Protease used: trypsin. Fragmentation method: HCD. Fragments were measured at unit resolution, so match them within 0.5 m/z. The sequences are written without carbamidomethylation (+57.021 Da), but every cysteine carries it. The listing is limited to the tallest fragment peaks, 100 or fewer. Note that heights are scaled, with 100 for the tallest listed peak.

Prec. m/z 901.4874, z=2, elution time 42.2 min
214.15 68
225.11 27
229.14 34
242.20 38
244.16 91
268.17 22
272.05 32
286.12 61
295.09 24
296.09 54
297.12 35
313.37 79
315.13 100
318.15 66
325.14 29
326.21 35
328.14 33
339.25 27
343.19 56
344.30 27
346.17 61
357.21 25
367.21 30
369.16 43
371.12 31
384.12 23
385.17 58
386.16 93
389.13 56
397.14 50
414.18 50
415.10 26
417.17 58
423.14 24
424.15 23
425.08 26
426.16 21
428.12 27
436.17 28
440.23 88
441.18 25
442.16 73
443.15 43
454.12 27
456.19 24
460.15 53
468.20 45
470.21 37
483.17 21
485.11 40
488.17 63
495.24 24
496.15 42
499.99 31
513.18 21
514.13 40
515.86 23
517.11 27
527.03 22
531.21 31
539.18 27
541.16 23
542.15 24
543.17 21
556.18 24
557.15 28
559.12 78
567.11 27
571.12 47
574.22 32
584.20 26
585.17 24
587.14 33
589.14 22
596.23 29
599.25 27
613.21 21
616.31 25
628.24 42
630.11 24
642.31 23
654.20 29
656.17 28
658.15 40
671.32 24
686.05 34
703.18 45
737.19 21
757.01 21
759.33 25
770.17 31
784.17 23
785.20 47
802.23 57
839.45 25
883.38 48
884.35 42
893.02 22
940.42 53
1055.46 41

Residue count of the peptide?
16 residues long.

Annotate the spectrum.
214.15: a2; 225.11: b2-NH3; 242.20: b2; 295.09: b3-H2O; 325.14: y3-H2O; 343.19: y3; 367.21: b4-NH3; 384.12: b4; 440.23: y4; 441.18: y4 iso1; 454.12: b5-NH3; 584.20: b6; 596.23: y5; 839.45: y7; 940.42: y8; 1055.46: y9

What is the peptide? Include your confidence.
QLAASLYDTGWRPPVK 99%

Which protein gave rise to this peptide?
Probable 3-hydroxyacyl-CoA dehydrogenase (fadN, O32178), residues 683 to 698.

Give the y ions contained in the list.
y3, y4, y5, y7, y8 and y9.

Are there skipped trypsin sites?
None were missed.

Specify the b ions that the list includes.
b2, b4 and b6.